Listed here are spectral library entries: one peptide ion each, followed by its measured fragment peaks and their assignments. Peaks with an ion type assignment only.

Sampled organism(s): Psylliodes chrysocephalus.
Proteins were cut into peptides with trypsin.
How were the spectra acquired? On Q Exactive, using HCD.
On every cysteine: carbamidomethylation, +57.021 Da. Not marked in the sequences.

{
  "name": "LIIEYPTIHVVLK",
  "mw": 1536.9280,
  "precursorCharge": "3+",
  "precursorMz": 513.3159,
  "mass_to_charge": [110.072, 129.102, 130.086, 136.076, 147.113, 171.113, 187.144, 197.128, 199.108, 199.180, 215.139, 227.175, 243.134, 260.197, 265.118, 293.113, 359.265, 406.196, 453.792, 458.332, 535.323, 548.318, 590.837, 595.391, 647.387, 708.472, 809.525, 906.576, 1069.639, 1198.682],
  "rel_int": [5, 18, 11, 80, 21, 4, 4, 4, 4, 100, 33, 37, 60, 9, 18, 4, 4, 5, 44, 4, 22, 7, 7, 10, 8, 5, 10, 40, 10, 4],
  "annotation": ["imm H", "y1-H2O", "y1-NH3", "imm Y", "y1", "int(PT-CO)", "int(TI-CO)", "int(TI-H2O)", "int(PT)", "a2", "int(TI)", "b2", "int(IE)", "y2", "int(EY-CO)", "int(EY)", "y3", "int(IEY)", "y8²⁺", "y4", "y9²⁺", "int(PTIHV)", "y10-H2O²⁺", "y5", "y11-H2O²⁺", "y6", "y7", "y8", "y9", "y10"]
}
Probability: 99%

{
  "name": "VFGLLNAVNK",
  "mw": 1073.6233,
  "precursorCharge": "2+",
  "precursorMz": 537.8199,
  "mass_to_charge": [84.081, 86.097, 120.081, 129.102, 130.086, 143.118, 147.113, 171.112, 205.097, 219.149, 228.134, 247.144, 261.156, 299.173, 304.165, 318.182, 360.223, 389.257, 417.246, 431.262, 488.282, 545.306, 658.389, 771.475, 828.495, 975.561],
  "rel_int": [9, 67, 91, 19, 6, 8, 13, 4, 7, 100, 6, 28, 20, 5, 27, 7, 9, 7, 5, 10, 4, 16, 26, 5, 55, 10],
  "annotation": ["imm K-NH3", "imm L/I", "imm F", "y1-H2O", "y1-NH3", "int(GL-CO)", "y1", "int(GL)", "int(FG)", "a2", "int(LN)", "b2", "y2", "int(LNA)", "b3", "int(FGL)", "y3", "a4", "b4", "y4", "y9²⁺", "y5", "y6", "y7", "y8", "y9"]
}
Probability: 99%